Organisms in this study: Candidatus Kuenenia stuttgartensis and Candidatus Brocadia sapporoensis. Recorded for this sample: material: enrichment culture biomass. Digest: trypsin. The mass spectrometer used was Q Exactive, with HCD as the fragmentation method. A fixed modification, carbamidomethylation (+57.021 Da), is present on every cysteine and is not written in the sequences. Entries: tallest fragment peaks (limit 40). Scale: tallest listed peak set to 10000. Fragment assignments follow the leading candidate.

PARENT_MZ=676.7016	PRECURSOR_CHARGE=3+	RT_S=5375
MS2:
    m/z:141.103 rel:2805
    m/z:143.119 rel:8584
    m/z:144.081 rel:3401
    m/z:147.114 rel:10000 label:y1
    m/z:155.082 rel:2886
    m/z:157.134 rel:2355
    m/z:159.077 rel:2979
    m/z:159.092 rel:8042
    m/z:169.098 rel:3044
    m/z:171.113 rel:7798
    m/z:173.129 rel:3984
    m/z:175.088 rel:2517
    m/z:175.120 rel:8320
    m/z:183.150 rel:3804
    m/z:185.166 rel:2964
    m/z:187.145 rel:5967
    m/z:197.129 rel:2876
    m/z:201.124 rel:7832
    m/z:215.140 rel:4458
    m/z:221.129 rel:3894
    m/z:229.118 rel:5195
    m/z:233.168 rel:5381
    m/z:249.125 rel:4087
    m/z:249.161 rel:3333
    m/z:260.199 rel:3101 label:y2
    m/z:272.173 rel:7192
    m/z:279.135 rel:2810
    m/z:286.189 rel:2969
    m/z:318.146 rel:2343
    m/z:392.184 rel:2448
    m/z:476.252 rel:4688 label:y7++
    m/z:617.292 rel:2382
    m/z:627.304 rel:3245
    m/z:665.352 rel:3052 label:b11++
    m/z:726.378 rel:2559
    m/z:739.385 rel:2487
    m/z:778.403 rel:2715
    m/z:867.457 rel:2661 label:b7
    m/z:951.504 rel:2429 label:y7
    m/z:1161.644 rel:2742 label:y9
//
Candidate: KTFLYDVPLHDLYYLK
Confidence in the match: highly likely
PTMs: none | Molecular formula: C100H146N20O25 | Mass error: +3.0 ppm | Intensity explained: 17% | Bond coverage: 5 of 15 | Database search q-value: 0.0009 | Organism: Kuenenia stuttgartiensis | Order not shown by the fragments: K1-V7, P8-L9, H10-D11, L12-Y14